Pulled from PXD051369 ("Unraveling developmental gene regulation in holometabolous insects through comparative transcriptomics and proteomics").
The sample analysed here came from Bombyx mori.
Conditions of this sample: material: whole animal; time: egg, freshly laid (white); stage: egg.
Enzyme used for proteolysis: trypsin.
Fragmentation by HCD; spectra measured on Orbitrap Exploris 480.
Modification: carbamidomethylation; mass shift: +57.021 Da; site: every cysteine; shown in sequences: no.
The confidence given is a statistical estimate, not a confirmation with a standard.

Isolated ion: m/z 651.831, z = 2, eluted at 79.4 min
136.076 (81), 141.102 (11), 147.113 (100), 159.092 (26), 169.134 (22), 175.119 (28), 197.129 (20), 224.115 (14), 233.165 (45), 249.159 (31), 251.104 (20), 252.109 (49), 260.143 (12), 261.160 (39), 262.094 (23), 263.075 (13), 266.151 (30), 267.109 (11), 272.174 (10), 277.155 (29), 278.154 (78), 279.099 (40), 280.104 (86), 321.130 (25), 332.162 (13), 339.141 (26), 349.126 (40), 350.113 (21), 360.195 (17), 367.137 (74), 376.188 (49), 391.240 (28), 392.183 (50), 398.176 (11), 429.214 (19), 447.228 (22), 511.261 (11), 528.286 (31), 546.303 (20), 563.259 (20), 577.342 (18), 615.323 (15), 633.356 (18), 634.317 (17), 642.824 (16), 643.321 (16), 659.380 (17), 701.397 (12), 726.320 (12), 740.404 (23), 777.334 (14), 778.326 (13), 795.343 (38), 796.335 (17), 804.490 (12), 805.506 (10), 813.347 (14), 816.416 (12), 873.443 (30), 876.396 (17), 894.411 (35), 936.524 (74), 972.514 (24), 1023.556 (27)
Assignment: KYVVDFCLMK
Reliability: 0.15
Other contenders: QEKGEANTRGGR (0.15)
Different peptides fit this precursor.
Observed mass: 1301.647 Da
Peak identities for the leading candidate:
147.113 → y1+
136.076 → Imm-Y
278.154 → y2+
795.343 → y6-H2O+
894.411 → b7-H2O+
391.240 → b3+
796.335 → y6-NH3+
642.824 → prec-H2O++
643.321 → prec-NH3++
813.347 → y6+
260.143 → y2-H2O+
398.176 → y6-H2O++